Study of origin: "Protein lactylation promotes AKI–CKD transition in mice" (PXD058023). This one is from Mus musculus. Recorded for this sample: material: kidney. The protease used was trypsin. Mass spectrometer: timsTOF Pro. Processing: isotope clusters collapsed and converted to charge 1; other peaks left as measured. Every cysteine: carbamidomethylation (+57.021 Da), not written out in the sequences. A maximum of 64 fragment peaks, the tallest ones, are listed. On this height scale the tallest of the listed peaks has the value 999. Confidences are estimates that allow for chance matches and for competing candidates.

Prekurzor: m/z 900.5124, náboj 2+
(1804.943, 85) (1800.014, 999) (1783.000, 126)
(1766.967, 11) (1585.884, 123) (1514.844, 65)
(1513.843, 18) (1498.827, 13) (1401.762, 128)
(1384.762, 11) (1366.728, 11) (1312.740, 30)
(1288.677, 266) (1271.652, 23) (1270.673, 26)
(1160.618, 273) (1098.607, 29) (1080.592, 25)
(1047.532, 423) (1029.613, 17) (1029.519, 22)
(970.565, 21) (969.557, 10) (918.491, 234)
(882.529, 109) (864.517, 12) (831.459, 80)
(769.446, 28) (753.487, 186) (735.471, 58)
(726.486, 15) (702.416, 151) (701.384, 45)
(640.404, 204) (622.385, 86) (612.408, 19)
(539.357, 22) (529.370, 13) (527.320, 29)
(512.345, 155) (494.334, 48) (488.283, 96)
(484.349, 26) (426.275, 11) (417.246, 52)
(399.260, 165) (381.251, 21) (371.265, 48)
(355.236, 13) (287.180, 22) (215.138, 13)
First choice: TLAILQIESEK[+86.0368]AELR (prob. 0.90)
Theoretical neutral mass: 1799.0040 Da | Mass error: +3.5 ppm | Share of listed intensity explained: 89% | Backbone bonds with an ion: 11 of 14 | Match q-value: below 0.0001 | Protein: NADH dehydrogenase [ubiquinone] 1 beta subcomplex subunit 5, mitochondrial (Ndufb5, Q9CQH3) | Location: 136-150 | Organism: Mus musculus | Precursor neutral mass: 1799.010 Da | Stretches of unproven order: T1-L2, E13-R15
Fragment matches: b2+ at 215.14, internal-ILQ at 355.24, a4+ at 371.27, b4-H2O+ at 381.25, b4+ at 399.26, y3+ at 417.25, internal-AILQ at 426.28, a5+ at 484.35, y4+ at 488.28, b5-H2O+ at 494.33, b5+ at 512.35, a6+ at 612.41, b6+ at 640.40, y11++ at 701.38, y5+ at 702.42, b7-H2O+ at 735.47, b7+ at 753.49, y6+ at 831.46, b8-H2O+ at 864.52, b8+ at 882.53, y7+ at 918.49, b9+ at 969.56, y8-H2O+ at 1029.52, y8+ at 1047.53, b10-H2O+ at 1080.59, b10+ at 1098.61, y9+ at 1160.62, y10-H2O+ at 1270.67, y10-NH3+ at 1271.65, y10+ at 1288.68, b11+ at 1312.74, y11+ at 1401.76, y12+ at 1514.84, y13+ at 1585.88, precursor+ at 1800.01